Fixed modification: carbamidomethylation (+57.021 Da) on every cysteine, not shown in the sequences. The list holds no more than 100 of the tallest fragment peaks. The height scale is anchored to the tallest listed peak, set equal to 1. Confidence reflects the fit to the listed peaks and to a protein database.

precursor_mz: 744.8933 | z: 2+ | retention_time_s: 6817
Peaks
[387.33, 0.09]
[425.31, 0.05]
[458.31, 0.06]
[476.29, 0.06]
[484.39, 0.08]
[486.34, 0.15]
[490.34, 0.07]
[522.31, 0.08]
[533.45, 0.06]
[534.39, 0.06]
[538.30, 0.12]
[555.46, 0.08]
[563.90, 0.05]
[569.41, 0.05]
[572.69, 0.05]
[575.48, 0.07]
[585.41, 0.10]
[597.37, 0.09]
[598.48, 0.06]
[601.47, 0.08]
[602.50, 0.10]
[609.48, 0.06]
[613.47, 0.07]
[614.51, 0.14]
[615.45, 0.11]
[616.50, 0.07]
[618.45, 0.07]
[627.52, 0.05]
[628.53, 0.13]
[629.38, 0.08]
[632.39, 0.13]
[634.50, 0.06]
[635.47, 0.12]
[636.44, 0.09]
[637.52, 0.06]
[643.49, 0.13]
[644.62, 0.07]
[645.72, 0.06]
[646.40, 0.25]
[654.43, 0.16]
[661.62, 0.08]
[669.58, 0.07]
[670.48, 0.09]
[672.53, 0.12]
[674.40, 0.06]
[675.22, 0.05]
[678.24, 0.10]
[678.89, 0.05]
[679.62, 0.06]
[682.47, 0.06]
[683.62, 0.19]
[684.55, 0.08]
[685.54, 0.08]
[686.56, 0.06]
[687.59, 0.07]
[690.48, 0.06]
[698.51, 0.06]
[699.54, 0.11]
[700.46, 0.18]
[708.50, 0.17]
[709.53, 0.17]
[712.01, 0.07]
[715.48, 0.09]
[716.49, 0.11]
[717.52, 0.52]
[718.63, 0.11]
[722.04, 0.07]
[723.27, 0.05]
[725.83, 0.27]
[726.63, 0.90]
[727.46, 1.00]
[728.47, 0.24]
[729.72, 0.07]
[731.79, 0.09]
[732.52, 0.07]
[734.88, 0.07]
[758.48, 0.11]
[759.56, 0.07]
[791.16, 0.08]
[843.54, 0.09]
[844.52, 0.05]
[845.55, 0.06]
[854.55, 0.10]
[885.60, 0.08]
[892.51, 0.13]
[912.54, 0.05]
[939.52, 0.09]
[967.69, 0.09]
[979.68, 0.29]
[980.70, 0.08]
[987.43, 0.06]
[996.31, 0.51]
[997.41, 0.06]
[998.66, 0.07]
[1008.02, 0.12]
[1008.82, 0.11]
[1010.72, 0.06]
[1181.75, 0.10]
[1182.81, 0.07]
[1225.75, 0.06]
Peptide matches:
* IQEIIEQLDVTTS | 45%
Annotated peaks: 522.31 y5+; 635.47 y6+; 892.51 y8+; 484.39 b4+; 597.37 b5+; 726.63 b6+; 854.55 b7+; 967.69 b8+; 1181.75 b10+; 708.50 b6-H2O+; 569.41 a5+; 1182.81 b10+ M+1

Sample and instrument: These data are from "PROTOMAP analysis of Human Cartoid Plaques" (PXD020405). The sample was taken from Homo sapiens. Sample details: material: carotid atherosclerotic plaque tissue; clinical group: carotid atherosclerosis; method: SDS-PAGE in-gel tryptic digest, label-free LC-MS/MS; fraction: gel band 9. Protease used: trypsin. Fragmented by CID. Fragments were measured at unit resolution, so match them within 0.5 m/z.